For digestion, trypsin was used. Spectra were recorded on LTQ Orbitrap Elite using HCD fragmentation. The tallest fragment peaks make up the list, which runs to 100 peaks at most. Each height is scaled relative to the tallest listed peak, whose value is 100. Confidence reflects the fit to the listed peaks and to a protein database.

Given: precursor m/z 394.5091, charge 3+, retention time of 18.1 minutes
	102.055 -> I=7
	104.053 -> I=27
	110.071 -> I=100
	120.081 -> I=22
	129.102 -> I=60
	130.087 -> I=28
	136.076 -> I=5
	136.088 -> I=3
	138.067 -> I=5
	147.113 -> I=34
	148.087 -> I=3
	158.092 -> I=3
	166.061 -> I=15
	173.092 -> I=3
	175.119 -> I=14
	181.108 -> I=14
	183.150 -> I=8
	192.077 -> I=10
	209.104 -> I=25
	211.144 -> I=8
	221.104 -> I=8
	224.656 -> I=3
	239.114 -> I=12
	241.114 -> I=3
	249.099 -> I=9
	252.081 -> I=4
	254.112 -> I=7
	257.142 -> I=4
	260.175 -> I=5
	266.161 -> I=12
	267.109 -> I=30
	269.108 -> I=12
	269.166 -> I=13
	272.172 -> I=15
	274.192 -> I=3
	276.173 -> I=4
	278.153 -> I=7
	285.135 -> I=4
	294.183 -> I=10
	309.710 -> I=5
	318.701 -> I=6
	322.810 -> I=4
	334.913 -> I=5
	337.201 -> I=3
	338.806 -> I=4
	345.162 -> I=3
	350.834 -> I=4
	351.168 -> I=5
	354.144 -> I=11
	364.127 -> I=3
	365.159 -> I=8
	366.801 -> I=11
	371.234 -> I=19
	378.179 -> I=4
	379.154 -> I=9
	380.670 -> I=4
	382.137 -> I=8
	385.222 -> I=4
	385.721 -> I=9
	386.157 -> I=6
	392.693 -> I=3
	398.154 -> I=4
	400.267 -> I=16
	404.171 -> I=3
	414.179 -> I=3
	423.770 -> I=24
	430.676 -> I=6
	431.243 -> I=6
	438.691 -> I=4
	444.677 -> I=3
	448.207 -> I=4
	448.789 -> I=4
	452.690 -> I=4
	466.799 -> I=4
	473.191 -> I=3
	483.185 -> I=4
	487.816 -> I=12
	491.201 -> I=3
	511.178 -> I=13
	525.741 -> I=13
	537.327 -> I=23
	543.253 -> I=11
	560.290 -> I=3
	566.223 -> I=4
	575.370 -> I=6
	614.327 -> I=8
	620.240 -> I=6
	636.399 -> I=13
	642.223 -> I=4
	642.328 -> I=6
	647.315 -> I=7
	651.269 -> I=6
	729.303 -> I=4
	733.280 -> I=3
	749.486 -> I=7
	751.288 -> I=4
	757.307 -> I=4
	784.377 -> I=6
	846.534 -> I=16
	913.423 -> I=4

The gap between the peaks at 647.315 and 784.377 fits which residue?
The separation is 137.062, consistent with histidine (H) at residue mass 137.059.

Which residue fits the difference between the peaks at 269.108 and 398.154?
The match is glutamate (E): gap 129.046, residue mass 129.043.

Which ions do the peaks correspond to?
| m/z | ion |
|---|---|
| 147.113 | y1 +K |
| 294.183 | y2 +F |
| 431.243 | y3 +H |
| 560.290 | y4 +E |
| 647.315 | y5 +S |
| 784.377 | y6 +H |
| 392.693 | y6++ |
| 913.423 | y7 +E |
| 525.741 | y8++ +H |
| 350.834 | y8+++ |
| 269.108 | b2 +MH |
| 398.154 | b3 +E |
| 751.288 | b6 +HSE |
| 444.677 | b7++ +H |
| 129.102 | y1-H2O |
| 130.087 | y1-NH3 |
| 276.173 | y2-H2O |
| 543.253 | y4-NH3 |
| 448.207 | y7-H2O++ |
| 733.280 | b6-H2O |
| 241.114 | a2 |
| 354.144 | int(EHS) |
| 386.157 | int(HEH-H2O) |
| 404.171 | int(HEH) |
| 414.179 | int(EHF) |
| 483.185 | int(EHSE) |
| 491.201 | int(HEHS) |
| 102.055 | immonium E |
| 104.053 | immonium M |
| 110.071 | immonium H |
| 120.081 | immonium F |
| 351.168 | y8+++ iso1 |

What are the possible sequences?
MHEHSEHFK
Estimated confidence: very high, 99%